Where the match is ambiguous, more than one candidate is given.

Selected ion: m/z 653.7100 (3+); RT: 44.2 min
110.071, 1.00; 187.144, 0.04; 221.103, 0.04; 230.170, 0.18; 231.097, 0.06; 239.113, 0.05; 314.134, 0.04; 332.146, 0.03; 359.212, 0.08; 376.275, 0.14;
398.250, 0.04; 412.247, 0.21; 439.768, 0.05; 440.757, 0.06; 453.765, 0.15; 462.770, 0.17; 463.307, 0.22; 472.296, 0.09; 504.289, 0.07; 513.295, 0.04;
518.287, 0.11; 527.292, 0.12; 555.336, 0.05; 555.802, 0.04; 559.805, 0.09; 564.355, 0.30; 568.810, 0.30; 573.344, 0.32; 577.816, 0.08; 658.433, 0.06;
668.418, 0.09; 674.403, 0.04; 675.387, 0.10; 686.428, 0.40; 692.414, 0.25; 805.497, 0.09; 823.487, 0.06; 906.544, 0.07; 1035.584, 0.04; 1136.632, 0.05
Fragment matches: 376.275 [y1], 463.307 [y2], 564.355 [y3], 692.414 [y4], 805.497 [y5], 906.544 [y6], 1035.584 [y7], 1136.632 [y8], 359.212 [b1], 472.296 [b2], 573.344 [b3], 686.428 [b4], 823.487 [b5], 412.247 [b5^2], 462.770 [b6^2], 527.292 [b7^2], 577.816 [b8^2], 674.403 [y4-H2O], 675.387 [y4-NH3], 555.336 [b3-H2O], 668.418 [b4-H2O], 453.765 [b6-H2O^2], 518.287 [b7-H2O^2], 658.433 [a4], 221.103 [internal HT-H2O], 231.097 [internal TE], 239.113 [internal HT], 314.134 [internal TET-H2O], 332.146 [internal TET], 110.071 [imm(H)], 230.170 [whole tag]
Possible peptides:
* (+229.16)-EITIHTETIQTSK(+229.16)	almost certain
Modifications: a TMT 6/10/11-plex tag on the N-terminus and a TMT 6/10/11-plex tag on K13
Chemical formula: C80[13C]8H149N19[15N]2O28
Theoretical neutral mass: 1958.1090 Da
Share of listed intensity explained: 87%
Bonds covered: 12 of 12
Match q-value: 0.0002
From protein: Si:ch211-156l18.7 (KRT19, A0A669C559)
Protein positions: 282-294

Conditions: Sample source (organism): Oreochromis niloticus niloticus. Sample conditions: fraction: 10. Protein digestion was performed with trypsin. Setup: Q Exactive, HCD.